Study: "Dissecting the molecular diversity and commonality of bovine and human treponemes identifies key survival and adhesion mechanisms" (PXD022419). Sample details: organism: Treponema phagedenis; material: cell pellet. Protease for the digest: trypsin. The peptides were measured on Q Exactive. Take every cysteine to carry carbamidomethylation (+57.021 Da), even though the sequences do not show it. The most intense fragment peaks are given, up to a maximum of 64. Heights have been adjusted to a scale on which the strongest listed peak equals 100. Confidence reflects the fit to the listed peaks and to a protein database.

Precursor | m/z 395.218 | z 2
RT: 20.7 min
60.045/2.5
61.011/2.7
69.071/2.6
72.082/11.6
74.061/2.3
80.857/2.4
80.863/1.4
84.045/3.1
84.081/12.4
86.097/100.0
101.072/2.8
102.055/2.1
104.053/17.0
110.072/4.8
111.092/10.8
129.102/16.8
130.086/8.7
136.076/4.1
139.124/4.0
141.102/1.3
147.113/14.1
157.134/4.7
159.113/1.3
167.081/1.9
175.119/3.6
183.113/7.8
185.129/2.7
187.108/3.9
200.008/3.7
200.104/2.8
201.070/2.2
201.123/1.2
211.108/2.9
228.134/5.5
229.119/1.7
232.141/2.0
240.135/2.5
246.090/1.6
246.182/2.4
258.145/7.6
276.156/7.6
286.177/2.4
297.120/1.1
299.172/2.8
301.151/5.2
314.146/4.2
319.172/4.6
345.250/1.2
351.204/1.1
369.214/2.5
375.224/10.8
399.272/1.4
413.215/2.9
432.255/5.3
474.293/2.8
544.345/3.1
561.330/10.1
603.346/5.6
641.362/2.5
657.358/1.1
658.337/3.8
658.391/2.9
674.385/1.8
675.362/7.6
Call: MNAQVVK
Conf.: confident, 98%
Molecular formula: C33H60N10O10S; Bond coverage: 5 of 6; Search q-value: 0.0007
Annotated peaks:
| m/z | ion |
|---|---|
| 104.053 | immonium M |
| 129.102 | y1-H2O |
| 147.113 | y1 |
| 84.081 | immonium K-NH3 |
| 72.082 | immonium V |
| 130.086 | y1-NH3 |
| 544.345 | y5 |
| 84.045 | immonium Q-NH3 |
| 658.391 | y6 |
| 101.072 | immonium Q |
| 641.362 | y6-NH3 |
| 246.182 | y2 |
| 246.090 | b2 |
| 345.250 | y3 |